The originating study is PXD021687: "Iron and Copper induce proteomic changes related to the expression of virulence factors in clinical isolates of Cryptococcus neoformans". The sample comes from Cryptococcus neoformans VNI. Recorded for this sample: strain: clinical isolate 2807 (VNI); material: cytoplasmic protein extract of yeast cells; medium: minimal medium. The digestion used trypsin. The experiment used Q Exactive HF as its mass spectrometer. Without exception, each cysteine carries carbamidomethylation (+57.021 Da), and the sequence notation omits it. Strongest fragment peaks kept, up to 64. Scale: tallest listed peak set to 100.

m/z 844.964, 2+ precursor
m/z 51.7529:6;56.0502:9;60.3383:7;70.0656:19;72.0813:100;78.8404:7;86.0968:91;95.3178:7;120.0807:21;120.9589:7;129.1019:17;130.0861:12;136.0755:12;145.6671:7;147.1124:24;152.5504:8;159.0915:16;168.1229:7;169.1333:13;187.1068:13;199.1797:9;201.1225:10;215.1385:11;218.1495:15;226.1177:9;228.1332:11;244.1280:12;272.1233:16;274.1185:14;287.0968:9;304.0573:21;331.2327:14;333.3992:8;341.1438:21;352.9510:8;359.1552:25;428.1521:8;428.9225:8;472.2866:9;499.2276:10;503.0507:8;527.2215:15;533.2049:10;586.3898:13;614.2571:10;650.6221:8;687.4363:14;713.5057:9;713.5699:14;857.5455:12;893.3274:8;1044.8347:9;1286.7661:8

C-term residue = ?
Residue: lysine (K).

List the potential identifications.
DGVSWSTVGLTALALAK
How sure: very high, 99%
Close rivals: none

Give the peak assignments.
72.0813 = imm(V), 86.0968 = imm(L/I), 359.1552 = b4+, 147.1124 = y1+, 341.1438 = b4-H2O+, 129.1019 = y1-H2O+, 272.1233 = b3+, 159.0915 = imm(W), 527.2215 = b5-H2O+, 218.1495 = y2+, 331.2327 = y3+, 274.1185 = SW internal, 687.4363 = y7+, 586.3898 = y6+, 187.1068 = VS internal, 130.0861 = y1-NH3+, 244.1280 = a3+, 857.5455 = y9+, 215.1385 = LT internal, 201.1225 = y2-NH3+, 614.2571 = b6-H2O+